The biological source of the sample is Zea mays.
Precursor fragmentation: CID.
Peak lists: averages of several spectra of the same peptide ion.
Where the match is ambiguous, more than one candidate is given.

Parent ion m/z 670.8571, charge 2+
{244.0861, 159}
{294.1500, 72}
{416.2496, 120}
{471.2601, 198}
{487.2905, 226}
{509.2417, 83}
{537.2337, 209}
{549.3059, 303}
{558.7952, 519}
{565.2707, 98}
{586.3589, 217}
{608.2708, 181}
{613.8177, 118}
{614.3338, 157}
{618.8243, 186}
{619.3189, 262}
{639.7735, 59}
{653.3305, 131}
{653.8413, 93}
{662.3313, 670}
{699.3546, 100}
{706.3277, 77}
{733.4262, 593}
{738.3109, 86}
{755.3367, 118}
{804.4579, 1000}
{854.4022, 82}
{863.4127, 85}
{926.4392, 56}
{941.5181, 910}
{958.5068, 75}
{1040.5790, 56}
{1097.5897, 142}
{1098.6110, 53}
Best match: NEGVHAFVAQIR (99%)
Modified residues: none
Bonds covered: 9 of 11
Order taken from the database: Q10-R12
Peak labels:
244.0861 → b2
294.1500 → internal-GVH
416.2496 → y3
471.2601 → y8++
487.2905 → y4
509.2417 → a5
537.2337 → b5
549.3059 → y10++
586.3589 → y5
608.2708 → b6
613.8177 → y11++
662.3313 → prec-NH3++
733.4262 → y6
738.3109 → b7-NH3
755.3367 → b7
804.4579 → y7
854.4022 → b8
941.5181 → y8
1040.5790 → y9
1097.5897 → y10
1098.6110 → y10 M+1